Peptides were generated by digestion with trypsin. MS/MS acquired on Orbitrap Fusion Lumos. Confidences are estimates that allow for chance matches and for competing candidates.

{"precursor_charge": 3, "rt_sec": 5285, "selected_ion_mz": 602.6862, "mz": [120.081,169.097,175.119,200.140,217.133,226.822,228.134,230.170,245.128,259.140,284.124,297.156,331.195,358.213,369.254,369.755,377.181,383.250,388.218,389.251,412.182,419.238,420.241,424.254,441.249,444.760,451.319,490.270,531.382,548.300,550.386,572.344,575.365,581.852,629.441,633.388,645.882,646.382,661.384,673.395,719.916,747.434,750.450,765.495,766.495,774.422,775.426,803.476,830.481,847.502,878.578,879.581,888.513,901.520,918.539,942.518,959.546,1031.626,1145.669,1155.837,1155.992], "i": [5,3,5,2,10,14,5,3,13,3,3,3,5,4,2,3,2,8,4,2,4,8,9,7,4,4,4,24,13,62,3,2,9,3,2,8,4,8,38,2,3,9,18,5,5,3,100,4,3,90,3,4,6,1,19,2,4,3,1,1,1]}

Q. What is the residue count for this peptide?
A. 14 residues in total.

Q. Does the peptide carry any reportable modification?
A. Reportable modification: yes; a TMTpro tag on the N-terminus.

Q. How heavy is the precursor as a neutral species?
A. 1805.037 Da, the result of (m/z minus 1.00728) times 3.

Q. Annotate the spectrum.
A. 175.119: y1; 389.251: y3; 750.450: y6; 847.502: y7; 424.254: y7^2+; 918.539: y8; 1031.626: y9; 1145.669: y10; 420.241: b1; 548.300: b3; 661.384: b4; 775.426: b5; 888.513: b6; 959.546: b7; 259.140: y2-17; 830.481: y7-17; 901.520: y8-17; 942.518: b7-17; 633.388: a4; 747.434: a5; 169.097: int. AP; 200.140: int. LN-28; 217.133: int. PF-28; 228.134: int. LN; 245.128: int. PF; 358.213: int. PFI; 572.344: int. PFITL; 673.395: int. PFITLT; 120.081: immonium F

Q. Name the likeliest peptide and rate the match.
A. [TMTpro]-DAGLNIAPFITLTR
Certainty: 99%

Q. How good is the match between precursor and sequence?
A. Taking 602.6863 as the calculated m/z, the error equals -0.2 ppm.

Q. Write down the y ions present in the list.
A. y1, y3, y6, y7, y8, y9 and y10.